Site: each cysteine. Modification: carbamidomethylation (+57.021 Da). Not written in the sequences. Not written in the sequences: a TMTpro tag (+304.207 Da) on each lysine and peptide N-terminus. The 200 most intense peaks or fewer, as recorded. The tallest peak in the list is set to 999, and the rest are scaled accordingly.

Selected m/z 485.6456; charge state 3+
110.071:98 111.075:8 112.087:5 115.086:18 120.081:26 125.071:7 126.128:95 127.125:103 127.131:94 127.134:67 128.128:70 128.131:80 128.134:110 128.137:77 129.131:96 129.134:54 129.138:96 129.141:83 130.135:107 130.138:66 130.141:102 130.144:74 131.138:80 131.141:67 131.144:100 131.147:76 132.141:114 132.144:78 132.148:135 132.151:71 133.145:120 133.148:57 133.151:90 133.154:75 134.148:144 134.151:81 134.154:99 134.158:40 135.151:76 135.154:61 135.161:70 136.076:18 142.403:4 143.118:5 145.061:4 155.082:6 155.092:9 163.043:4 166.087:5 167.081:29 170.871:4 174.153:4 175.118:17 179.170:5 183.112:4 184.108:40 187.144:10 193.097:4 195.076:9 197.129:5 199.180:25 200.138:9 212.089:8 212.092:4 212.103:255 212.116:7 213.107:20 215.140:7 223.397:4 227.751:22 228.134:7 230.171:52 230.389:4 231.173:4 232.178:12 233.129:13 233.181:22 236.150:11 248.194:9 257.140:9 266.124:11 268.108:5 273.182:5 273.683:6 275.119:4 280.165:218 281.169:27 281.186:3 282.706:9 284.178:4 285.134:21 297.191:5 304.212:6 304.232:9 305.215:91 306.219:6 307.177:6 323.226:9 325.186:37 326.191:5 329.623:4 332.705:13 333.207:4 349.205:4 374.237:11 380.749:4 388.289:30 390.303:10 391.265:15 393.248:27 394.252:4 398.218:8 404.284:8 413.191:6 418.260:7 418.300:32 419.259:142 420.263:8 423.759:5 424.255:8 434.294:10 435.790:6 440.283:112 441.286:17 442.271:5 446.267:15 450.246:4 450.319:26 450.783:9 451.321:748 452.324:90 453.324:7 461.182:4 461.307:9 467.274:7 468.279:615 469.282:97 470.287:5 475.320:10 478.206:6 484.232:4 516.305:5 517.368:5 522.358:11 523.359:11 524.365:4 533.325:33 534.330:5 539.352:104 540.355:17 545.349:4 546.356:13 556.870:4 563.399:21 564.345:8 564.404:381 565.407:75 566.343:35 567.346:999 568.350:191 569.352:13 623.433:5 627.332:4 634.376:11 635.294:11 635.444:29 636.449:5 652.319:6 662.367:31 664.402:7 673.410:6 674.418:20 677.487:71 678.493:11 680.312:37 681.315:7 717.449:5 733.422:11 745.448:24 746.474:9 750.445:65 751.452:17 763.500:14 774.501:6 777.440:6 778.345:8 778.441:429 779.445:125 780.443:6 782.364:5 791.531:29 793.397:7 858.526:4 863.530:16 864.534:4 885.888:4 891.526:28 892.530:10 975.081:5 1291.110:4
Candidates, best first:
- YVPNLLK: 0.99
Molecular formula: C57[13C]14H117N11[15N]4O16
Bonds covered: 6 of 6
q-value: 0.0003
Order not shown by the fragments: none
Fragment matches:
567.346 b2+
451.321 y1+
468.279 b1+
778.441 b4+
564.404 y2+
212.103 int PN
568.350 b2+ M+1
134.148 reporter ion
132.148 reporter ion
779.445 b4+ M+1
133.145 reporter ion
132.141 reporter ion
440.283 a1+
128.134 reporter ion
130.135 reporter ion
539.352 a2+
127.125 reporter ion
130.141 reporter ion
131.144 reporter ion
134.154 reporter ion
469.282 b1+ M+1
129.138 reporter ion
129.131 reporter ion
126.128 reporter ion
127.131 reporter ion
305.215 cleaved tag
452.324 y1+ M+1
133.151 reporter ion
129.141 reporter ion
134.151 reporter ion
131.138 reporter ion
128.131 reporter ion
132.144 reporter ion
128.137 reporter ion
131.147 reporter ion
135.151 reporter ion
565.407 y2+ M+1
133.154 reporter ion
130.144 reporter ion
132.151 reporter ion
677.487 y3+
128.128 reporter ion
135.161 reporter ion
127.134 reporter ion
131.141 reporter ion
130.138 reporter ion
750.445 a4+
135.154 reporter ion
133.148 reporter ion
129.134 reporter ion
134.158 reporter ion
184.108 int PN-CO
325.186 int PNL
791.531 y4+
891.526 b5+
213.107 int PN M+1
136.076 imm Y
751.452 a4+ M+1
441.286 a1+ M+1
540.355 a2+ M+1
863.530 a5+
569.352 b2+ M+2
678.493 y3+ M+1
434.294 y1-NH3+
892.530 b5+ M+1
282.706 y2++
200.138 int NL-CO
424.255 int VPNL
664.402 b3+
453.324 y1+ M+2
228.134 int NL
774.501 y4-NH3+
780.443 b4+ M+2
306.219 cleaved tag M+1
326.191 int PNL M+1
197.129 int VP
470.287 b1+ M+2
864.534 a5+ M+1

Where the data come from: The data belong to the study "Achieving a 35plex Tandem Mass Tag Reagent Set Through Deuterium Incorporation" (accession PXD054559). Source species: Homo sapiens. The sample: material: cells. The digest was prepared with trypsin. Fragmentation by HCD.